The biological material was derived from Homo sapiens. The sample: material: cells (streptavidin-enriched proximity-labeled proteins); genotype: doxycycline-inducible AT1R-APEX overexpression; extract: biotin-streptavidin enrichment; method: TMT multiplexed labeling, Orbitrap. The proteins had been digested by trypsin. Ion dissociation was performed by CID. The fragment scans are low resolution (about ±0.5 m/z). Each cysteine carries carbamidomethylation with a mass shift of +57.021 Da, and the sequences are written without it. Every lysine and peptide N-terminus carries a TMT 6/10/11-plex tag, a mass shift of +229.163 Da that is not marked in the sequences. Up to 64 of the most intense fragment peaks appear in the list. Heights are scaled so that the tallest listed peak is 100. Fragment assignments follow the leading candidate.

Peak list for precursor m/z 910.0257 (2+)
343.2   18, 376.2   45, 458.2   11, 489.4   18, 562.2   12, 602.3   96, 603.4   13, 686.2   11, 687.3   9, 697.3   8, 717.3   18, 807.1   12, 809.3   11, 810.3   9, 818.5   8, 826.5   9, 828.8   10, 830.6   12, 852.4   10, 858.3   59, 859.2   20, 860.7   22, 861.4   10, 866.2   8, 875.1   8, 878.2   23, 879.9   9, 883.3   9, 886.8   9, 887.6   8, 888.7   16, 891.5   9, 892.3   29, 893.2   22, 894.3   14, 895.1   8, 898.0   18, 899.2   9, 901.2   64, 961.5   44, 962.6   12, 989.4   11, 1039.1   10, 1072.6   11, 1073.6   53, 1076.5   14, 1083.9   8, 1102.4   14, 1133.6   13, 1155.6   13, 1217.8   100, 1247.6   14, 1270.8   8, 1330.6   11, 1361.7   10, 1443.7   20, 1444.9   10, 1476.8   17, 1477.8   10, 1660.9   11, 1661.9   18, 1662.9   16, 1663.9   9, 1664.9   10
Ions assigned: 376.2 -> y1 | 489.4 -> y2 | 602.3 -> y3 | 717.3 -> y4 | 830.6 -> y5 | 961.5 -> y6 | 1076.5 -> y7 | 1133.6 -> y8 | 1247.6 -> y9 | 1476.8 -> y11 | 343.2 -> b1 | 686.2 -> b4 | 858.3 -> b6 | 989.4 -> b7 | 1102.4 -> b8 | 1217.8 -> b9 | 1330.6 -> b10 | 1443.7 -> b11 | 901.2 -> prec-H2O(2+) | 603.4 -> y3 iso1 | 859.2 -> b6 iso1 | 962.6 -> y6 iso1 | 1444.9 -> b11 iso1 | 1477.8 -> y11 iso1
Possible sequences:
1. LTQNGDMLDLLK | very high, 99%
Formula: C74[13C]8H141N17[15N]2O24S
Calculated monoisotopic mass: 1818.0327 Da
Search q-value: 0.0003
Species: Homo sapiens
Neutral mass: 1818.037 Da
Order not shown by the fragments: T2-Q3